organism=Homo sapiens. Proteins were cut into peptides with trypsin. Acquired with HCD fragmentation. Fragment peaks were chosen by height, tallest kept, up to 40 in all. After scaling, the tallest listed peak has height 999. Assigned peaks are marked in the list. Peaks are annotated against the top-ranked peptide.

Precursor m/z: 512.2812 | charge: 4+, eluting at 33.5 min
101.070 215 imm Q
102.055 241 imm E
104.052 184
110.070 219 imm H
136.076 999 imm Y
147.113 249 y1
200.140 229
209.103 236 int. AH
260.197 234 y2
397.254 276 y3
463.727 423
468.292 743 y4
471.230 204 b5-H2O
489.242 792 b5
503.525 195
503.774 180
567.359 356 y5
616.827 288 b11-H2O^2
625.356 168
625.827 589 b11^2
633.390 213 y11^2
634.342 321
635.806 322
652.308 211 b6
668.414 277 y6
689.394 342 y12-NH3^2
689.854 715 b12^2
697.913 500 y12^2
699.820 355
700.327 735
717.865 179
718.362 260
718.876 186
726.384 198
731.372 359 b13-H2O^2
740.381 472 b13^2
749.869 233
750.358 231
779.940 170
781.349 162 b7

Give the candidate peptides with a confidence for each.
  GRSSTYEVRLTQTVAHLK (confidence 99%)